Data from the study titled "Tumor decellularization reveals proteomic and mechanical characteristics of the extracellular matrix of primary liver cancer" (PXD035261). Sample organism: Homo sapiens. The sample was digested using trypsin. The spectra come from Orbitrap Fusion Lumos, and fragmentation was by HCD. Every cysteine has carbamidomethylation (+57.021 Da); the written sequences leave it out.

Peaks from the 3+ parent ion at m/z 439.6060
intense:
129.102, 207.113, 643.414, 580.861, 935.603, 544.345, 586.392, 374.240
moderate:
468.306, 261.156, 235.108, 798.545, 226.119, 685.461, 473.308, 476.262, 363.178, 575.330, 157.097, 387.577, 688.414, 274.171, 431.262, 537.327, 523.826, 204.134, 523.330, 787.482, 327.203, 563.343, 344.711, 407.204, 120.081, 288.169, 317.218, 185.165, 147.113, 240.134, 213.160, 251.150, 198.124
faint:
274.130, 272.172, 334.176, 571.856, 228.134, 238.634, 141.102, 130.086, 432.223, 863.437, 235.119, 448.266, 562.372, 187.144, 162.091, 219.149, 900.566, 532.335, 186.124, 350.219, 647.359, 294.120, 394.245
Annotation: 147.113 = y1 | 204.134 = y2 | 261.156 = y3 | 374.240 = y4 | 473.308 = y5 | 586.392 = y6 | 685.461 = y7 | 798.545 = y8 | 935.603 = y9 | 468.306 = y9++ | 532.335 = y10++ | 580.861 = y11++ | 387.577 = y11+++ | 157.097 = b2 | 130.086 = y1-NH3 | 186.124 = y2-H2O | 523.826 = y10-NH3++ | 129.102 = a2 | 185.165 = internal LV-CO | 198.124 = internal PQ-CO | 213.160 = internal LV | 226.119 = internal PQ | 228.134 = internal LGG | 251.150 = internal HL | 327.203 = internal VLGG | 350.219 = internal HLV | 363.178 = internal PQH | 476.262 = internal PQHL | 575.330 = internal PQHLV | 688.414 = internal PQHLVL
Plausible peptides:
* GVPQHLVLVLGGK, 99%
Modifications: none | Chemical formula: C61H105N17O15 | Matched intensity: 60% | Source protein: Collagen alpha-3(VI) chain (COL6A3, P12111) | Position in protein: 1539-1551 | Specificity: one end was not made by the enzyme | Residues whose order the peaks leave open: G1-V2